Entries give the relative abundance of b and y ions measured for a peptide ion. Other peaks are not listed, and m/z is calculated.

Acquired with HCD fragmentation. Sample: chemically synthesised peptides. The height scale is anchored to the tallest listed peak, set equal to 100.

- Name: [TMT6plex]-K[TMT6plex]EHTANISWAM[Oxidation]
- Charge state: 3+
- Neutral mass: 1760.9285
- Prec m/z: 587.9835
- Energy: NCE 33
166.053;94%[y1] 237.090;66%[y2] 358.739;3%[b2++] 423.170;6%[y3] 427.268;8%[b3++]
477.792;10%[b4++] 510.202;1%[y4] 513.311;20%[b5++] 570.332;100%[b6++] 587.428;12%[b1]
626.874;54%[b7++] 670.390;78%[b8++] 716.471;2%[b2] 763.430;10%[b9++] 798.949;6%[b10++]
853.530;1%[b3] 1139.657;1%[b6]

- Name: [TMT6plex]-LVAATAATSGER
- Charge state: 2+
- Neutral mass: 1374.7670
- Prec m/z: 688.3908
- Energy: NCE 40
175.119;69%[y1] 304.162;3%[y2] 343.254;100%[b1] 361.183;7%[y3] 442.323;40%[b2]
448.215;7%[y4] 513.360;25%[b3] 549.263;4%[y5] 584.397;17%[b4] 620.300;4%[y6]
685.445;15%[b5] 691.337;6%[y7] 756.482;11%[b6] 792.385;6%[y8] 827.519;9%[b7]
863.422;9%[y9] 928.567;2%[b8] 934.459;19%[y10] 1033.527;20%[y11] 1201.663;3%[b11]

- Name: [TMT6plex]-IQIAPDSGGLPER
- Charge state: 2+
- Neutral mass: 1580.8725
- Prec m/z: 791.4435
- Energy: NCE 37
175.119;34%[y1] 343.254;49%[b1] 401.214;17%[y3] 471.313;75%[b2] 514.298;3%[y4]
571.320;3%[y5] 584.397;40%[b3] 628.341;6%[y6] 655.434;49%[b4] 715.373;100%[y7]
830.400;5%[y8] 867.514;23%[b6] 927.453;37%[y9] 954.546;2%[b7] 998.490;32%[y10]
1011.567;2%[b8] 1068.589;20%[b9] 1111.574;21%[y11] 1181.673;11%[b10] 1239.633;27%[y12]
1407.768;6%[b12]

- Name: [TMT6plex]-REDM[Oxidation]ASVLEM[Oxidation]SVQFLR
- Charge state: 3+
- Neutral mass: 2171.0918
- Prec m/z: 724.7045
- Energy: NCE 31
175.119;26%[y1] 258.161;5%[b2++] 288.203;10%[y2] 315.674;100%[b3++] 389.192;9%[b4++]
424.710;7%[b5++] 435.271;15%[y3] 448.737;4%[y7++] 468.226;34%[b6++] 513.258;3%[y8++]
517.761;53%[b7++] 563.330;29%[y4] 569.800;6%[y9++] 574.303;50%[b8++] 619.334;2%[y10++]
630.341;9%[b3] 638.824;52%[b9++] 662.398;19%[y5] 698.369;13%[y12++] 712.342;14%[b10++]
749.430;44%[y6] 755.858;10%[b11++] 805.392;9%[b12++] 848.413;3%[b5] 869.421;12%[b13++]
896.466;27%[y7] 935.445;8%[b6] 942.955;6%[b14++] 999.497;5%[b15++] 1025.508;33%[y8]
1034.514;16%[b7] 1138.593;22%[y9] 1237.661;5%[y10] 1276.641;2%[b9] 1324.693;2%[y11]
1542.766;5%[y13]

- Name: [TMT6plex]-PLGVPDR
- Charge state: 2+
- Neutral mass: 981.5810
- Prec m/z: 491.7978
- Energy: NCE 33
175.119;100%[y1] 387.199;7%[y3] 440.307;7%[b2] 486.267;2%[y4] 497.328;18%[b3]
543.289;8%[y5] 596.397;33%[b4] 656.373;3%[y6] 808.477;31%[b6]

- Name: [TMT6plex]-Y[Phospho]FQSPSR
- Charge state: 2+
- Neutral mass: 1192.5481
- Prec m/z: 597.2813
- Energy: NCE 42
175.119;100%[y1] 262.151;12%[y2] 359.204;66%[y3] 446.236;34%[y4] 473.200;71%[b1]
574.294;11%[y5] 620.268;46%[b2] 721.363;26%[y6] 748.327;55%[b3] 835.359;24%[b4]
932.412;2%[b5]

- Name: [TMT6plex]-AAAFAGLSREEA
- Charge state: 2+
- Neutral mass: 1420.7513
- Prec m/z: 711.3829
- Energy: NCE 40
301.207;80%[b1] 348.140;2%[y3] 372.244;63%[b2] 443.282;76%[b3] 504.241;8%[y4]
537.817;19%[b9++] 590.350;58%[b4] 591.273;6%[y5] 602.338;4%[b10++] 661.387;42%[b5]
666.859;9%[b11++] 704.357;4%[y6] 718.409;100%[b6] 761.379;15%[y7] 831.493;19%[b7]
832.416;13%[y8] 918.525;9%[b8] 979.484;16%[y9] 1050.521;20%[y10] 1121.559;21%[y11]

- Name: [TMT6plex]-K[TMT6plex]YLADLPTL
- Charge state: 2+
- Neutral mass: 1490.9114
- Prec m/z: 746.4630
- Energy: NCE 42
132.102;1%[y1] 233.150;14%[y2] 330.202;11%[y3] 467.810;8%[b4++] 525.323;100%[b5++]
581.865;4%[b6++] 587.428;9%[b1] 630.392;1%[b7++] 750.491;4%[b2] 863.576;3%[b3]
934.613;2%[b4] 1049.640;17%[b5]

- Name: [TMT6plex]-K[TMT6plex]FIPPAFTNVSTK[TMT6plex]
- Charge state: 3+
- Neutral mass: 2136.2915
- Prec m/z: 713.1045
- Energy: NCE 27
367.752;6%[b2++] 376.276;7%[y1] 424.294;100%[b3++] 439.761;1%[y6++] 472.820;8%[b4++]
477.323;10%[y2] 556.865;13%[b6++] 564.355;41%[y3] 587.428;1%[b1] 597.340;1%[y9++]
630.399;16%[b7++] 645.866;49%[y10++] 663.424;9%[y4] 680.923;18%[b8++] 734.497;2%[b2]
737.945;22%[b9++] 777.467;6%[y5] 787.479;17%[b10++] 830.995;3%[b11++] 847.581;15%[b3]
878.514;4%[y6] 1025.583;2%[y7] 1112.723;1%[b6] 1193.673;2%[y9] 1259.792;1%[b7]
1290.725;7%[y10]

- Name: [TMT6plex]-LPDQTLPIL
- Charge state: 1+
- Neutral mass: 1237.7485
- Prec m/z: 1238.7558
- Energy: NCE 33
245.186;2%[y2] 342.239;14%[y3] 343.254;78%[b1] 440.307;4%[b2] 455.323;4%[y4]
555.334;73%[b3] 683.393;32%[b4] 784.440;96%[b5] 896.509;8%[y8] 897.524;100%[b6]
994.577;9%[b7] 1107.661;16%[b8]

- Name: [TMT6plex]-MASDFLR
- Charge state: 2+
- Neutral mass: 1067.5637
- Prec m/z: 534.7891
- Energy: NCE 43
175.119;100%[y1] 288.203;7%[y2] 361.211;20%[b1] 432.248;12%[b2] 435.271;56%[y3]
519.280;8%[b3] 550.298;2%[y4] 634.307;87%[b4] 637.330;2%[y5] 708.367;7%[y6]
781.375;14%[b5]

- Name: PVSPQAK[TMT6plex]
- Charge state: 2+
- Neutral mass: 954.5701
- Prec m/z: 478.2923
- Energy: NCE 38
197.128;67%[b2] 284.160;44%[b3] 336.716;82%[y4++] 376.276;54%[y1] 380.232;10%[y5++]
447.313;100%[y2] 575.371;49%[y3] 672.424;84%[y4] 759.456;55%[y5] 858.525;9%[y6]

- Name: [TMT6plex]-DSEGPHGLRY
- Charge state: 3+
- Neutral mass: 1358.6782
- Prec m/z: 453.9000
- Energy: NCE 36
182.081;5%[y1] 323.177;13%[y5++] 338.182;5%[y2] 371.703;3%[y6++] 400.214;8%[y7++]
426.706;7%[b6++] 432.229;31%[b2] 451.266;6%[y3] 455.217;7%[b7++] 508.288;61%[y4]
561.272;39%[b3] 618.293;100%[b4] 645.347;38%[y5] 715.346;4%[b5] 742.399;7%[y6]
799.421;9%[y7]

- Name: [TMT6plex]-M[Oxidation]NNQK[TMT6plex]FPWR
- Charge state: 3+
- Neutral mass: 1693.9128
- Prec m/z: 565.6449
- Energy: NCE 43
175.119;100%[y1] 361.198;7%[y2] 377.206;2%[b1] 458.251;45%[y3] 481.792;5%[y5++]
545.808;13%[b5++] 602.843;7%[y7++] 605.319;23%[y4] 619.342;4%[b6++] 659.865;30%[y8++]
962.577;2%[y5] 1090.608;1%[b5]